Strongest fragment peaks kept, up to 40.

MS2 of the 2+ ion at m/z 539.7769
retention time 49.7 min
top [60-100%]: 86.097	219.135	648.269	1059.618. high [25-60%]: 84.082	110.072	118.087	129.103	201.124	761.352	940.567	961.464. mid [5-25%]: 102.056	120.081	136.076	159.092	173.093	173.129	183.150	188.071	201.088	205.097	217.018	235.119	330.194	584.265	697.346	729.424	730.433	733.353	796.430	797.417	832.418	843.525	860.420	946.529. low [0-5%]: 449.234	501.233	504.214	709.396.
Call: KENEM[Oxidation]LVTV
Confidence in the match: 0.99
Modifications: oxidation on M5
Elemental formula: C45H79N11O17S
Backbone bonds with an ion: 5 of 8
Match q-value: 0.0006
Source protein: Ubiquitin carboxyl-terminal hydrolase 7 (USP7, Q93009)
Protein positions: 984-992
Protein's organism: Homo sapiens
Order not fixed by the main ion series: K1-E4
Fragment ions: 84.082 [Imm-K-17], 86.097 [Imm-L/I], 102.056 [Imm-E], 118.087 [y1], 201.124 [y2-18], 219.135 [y2], 501.233 [b4], 504.214 [int NEM[Oxidation]L], 584.265 [b5-64], 648.269 [b5], 733.353 [a6], 761.352 [b6], 860.420 [b7], 961.464 [b8]

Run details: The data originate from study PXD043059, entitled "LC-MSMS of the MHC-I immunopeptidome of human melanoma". Sample organism: Homo sapiens. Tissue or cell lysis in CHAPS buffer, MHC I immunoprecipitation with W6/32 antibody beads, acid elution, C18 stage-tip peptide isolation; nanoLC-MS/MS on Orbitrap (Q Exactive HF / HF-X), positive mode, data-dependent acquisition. Recorded for this sample: extract: MHC class I immunoprecipitated peptides. The peptides were measured without protease digestion.